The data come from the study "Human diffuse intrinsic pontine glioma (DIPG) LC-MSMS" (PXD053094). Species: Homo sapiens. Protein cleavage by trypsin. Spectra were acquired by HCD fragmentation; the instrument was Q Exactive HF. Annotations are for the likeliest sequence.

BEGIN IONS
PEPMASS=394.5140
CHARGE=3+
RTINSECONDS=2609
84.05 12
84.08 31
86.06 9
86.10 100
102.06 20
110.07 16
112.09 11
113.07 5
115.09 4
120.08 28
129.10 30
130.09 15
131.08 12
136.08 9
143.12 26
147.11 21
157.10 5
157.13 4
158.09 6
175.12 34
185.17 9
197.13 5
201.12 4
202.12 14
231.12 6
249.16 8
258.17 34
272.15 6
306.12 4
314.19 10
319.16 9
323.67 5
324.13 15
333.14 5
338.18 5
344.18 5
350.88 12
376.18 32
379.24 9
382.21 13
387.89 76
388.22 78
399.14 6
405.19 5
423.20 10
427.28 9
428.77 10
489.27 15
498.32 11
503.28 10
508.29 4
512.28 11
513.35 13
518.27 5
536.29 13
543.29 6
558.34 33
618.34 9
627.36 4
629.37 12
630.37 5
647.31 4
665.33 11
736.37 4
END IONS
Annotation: 147.11 (y_1 +K) | 319.16 (y_3 +GD) | 376.18 (y_4 +G) | 489.27 (y_5 +L) | 344.18 (y_9³⁺) | 129.10 (y_1-H2O) | 130.09 (y_1-NH3) | 399.14 (b_3-H2O) | 84.05 (immonium E-H2O) | 84.08 (immonium K-NH3) | 86.10 (immonium L/I) | 102.06 (immonium E) | 110.07 (immonium H) | 120.08 (immonium F)
Call: C(triox)KHFELGGDK (35%)
Neutral mass: 1180.520 Da